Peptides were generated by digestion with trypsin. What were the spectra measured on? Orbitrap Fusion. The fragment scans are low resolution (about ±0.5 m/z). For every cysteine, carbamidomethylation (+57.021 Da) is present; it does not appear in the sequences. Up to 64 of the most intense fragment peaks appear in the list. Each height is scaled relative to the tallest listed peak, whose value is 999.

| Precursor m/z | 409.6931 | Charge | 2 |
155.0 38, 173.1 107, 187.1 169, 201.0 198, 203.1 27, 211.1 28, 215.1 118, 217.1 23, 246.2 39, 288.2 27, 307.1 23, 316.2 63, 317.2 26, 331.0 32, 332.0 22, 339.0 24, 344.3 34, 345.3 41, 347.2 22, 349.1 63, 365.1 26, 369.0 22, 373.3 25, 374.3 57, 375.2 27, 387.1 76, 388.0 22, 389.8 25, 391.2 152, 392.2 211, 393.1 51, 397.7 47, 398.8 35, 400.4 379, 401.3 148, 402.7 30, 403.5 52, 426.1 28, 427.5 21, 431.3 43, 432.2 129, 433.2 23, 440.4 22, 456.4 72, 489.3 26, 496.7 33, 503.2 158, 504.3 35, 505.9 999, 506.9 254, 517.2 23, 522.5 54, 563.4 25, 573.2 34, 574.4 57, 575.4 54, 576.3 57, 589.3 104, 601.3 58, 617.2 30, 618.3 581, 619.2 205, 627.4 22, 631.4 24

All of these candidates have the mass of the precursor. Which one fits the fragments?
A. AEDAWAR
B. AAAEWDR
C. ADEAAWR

AEDAWAR, choice A.

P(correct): 99%
Peak assignments: 618.3 [y5+] | 400.4 [parent-H2O++] | 619.2 [y5+ M+1] | 201.0 [b2+] | 503.2 [y4+] | 432.2 [y3+] | 173.1 [a2+] | 387.1 [b4+] | 316.2 [b3+] | 601.3 [y5-NH3+] | 246.2 [y2+] | 504.3 [y4+ M+1] | 573.2 [b5+] | 433.2 [y3+ M+1] | 388.0 [b4+ M+1]